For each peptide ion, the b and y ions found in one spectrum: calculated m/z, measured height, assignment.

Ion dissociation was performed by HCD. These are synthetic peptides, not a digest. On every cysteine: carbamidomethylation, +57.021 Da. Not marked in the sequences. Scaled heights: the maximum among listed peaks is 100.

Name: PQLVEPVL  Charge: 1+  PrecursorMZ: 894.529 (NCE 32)
763.43;6.0 <b7>
664.37;7.0 <b6>
567.31;49.0 <b5>
457.27;8.0 <y4>
438.27;47.0 <b4>
339.20;100.0 <b3>
328.22;22.0 <y3>
231.17;9.0 <y2>
226.12;93.0 <b2>

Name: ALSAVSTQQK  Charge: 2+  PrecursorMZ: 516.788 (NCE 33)
848.45;100.0 <y8>
761.42;26.0 <y7>
690.38;48.0 <y6>
591.31;73.0 <y5>
504.28;15.0 <y4>
442.27;3.0 <b5>
424.73;1.0 <y8^2>
403.23;5.0 <y3>
345.69;5.0 <y6^2>
343.20;7.0 <b4>
275.17;9.0 <y2>
272.16;15.0 <b3>
185.13;47.0 <b2>
147.11;5.0 <y1>

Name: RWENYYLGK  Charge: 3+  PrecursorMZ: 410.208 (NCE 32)
749.34;9.0 <b5>
643.34;4.0 <y5>
586.27;54.0 <b4>
480.28;29.0 <y4>
472.23;31.0 <b3>
343.19;16.0 <b2>
317.22;56.0 <y3>
204.13;73.0 <y2>
147.11;100.0 <y1>

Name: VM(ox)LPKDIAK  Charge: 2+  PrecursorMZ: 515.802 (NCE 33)
931.53;6.0 <y8>
884.49;7.0 <b8>
813.45;5.0 <b7>
784.49;53.0 <y7>
700.37;9.0 <b6>
671.41;100.0 <y6>
574.36;7.0 <y5>
466.27;23.0 <y8^2>
446.26;13.0 <y4>
392.75;8.0 <y7^2>
360.20;12.0 <b3>
336.21;9.0 <y6^2>
331.23;14.0 <y3>
247.11;67.0 <b2>
218.15;16.0 <y2>
147.11;37.0 <y1>